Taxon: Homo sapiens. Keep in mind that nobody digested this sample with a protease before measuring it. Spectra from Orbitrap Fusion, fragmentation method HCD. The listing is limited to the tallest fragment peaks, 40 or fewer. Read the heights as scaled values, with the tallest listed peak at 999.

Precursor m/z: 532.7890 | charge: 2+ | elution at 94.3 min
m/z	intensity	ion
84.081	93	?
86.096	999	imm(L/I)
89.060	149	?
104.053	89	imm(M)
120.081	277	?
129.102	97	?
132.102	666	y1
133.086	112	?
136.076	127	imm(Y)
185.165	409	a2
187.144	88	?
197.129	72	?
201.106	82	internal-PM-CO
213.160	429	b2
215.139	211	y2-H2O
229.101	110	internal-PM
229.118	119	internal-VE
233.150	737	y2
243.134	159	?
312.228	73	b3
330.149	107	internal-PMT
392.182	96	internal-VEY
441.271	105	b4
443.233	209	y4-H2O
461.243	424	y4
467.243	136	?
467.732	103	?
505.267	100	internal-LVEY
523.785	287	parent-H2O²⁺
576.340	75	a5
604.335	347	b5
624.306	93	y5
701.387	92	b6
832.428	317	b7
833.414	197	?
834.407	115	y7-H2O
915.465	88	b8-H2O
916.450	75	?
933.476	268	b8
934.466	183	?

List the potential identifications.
{"VLVEYPMTL": "confident, 99%"}

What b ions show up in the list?
b2, b3, b4, b5, b6, b7 and b8.

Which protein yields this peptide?
Biliverdin reductase A (BLVRA, P53004), residues 94 to 102.

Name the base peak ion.
The peak at m/z 86.096 comes from imm(L/I), that is, the immonium ion of leucine or isoleucine.